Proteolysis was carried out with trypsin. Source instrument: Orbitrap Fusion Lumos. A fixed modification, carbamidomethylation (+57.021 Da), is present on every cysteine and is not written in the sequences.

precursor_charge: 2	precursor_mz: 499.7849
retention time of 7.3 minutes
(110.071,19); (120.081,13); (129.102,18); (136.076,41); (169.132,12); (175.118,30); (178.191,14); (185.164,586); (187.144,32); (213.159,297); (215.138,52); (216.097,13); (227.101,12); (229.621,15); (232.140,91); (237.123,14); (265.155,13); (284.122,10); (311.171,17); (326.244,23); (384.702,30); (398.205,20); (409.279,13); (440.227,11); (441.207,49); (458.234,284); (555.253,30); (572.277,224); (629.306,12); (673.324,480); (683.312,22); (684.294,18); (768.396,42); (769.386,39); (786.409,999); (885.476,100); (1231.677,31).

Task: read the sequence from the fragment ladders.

The precursor sits at m/z 499.7849 with charge 2+, so the neutral mass is 997.555 Da.

Start at 19.018 (water plus a proton) and follow the y series from the C-terminus:
y1 175.118: +156.100 = R
y2 232.140: +57.022 = G
y4 458.234: +226.094 = a gap that fits E + P (order open)
y5 572.277: +114.043 = N
y6 673.324: +101.047 = T
y7 786.409: +113.085 = L/I
y8 885.476: +99.067 = V
Spacing between the final y ion and MH+: 113.09 = L/I

The b series goes from the N-terminus, and its starting value is a proton (1.007):
b2 213.159: +212.152 = a gap that fits L/I + V (order open)
b3 326.244: +113.085 = L/I

Together the steps give LVLTN[226.094]GR, with each open stretch written as its mass. Read L as L or I.

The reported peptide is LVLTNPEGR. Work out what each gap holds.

226.094 Da is PE, whose residues add up to 226.095.
Whole peptide: calculated 997.556 Da, measured 997.555.

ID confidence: secure, 99%
Annotated peaks:
175.12  y1 +R
232.14  y2 +G
458.23  y4 +PE
229.62  y4²⁺
572.28  y5 +N
673.32  y6 +T
786.41  y7 +L
885.48  y8 +V
213.16  b2 +LV
326.24  b3 +L
440.23  y4-H2O
441.21  y4-NH3
555.25  y5-NH3
768.40  y7-H2O
769.39  y7-NH3
384.70  y7-H2O²⁺
409.28  b4-H2O
185.16  a2
187.14  LT-CO internal
215.14  LT internal
216.10  TN internal
227.10  PE internal
284.12  PEG internal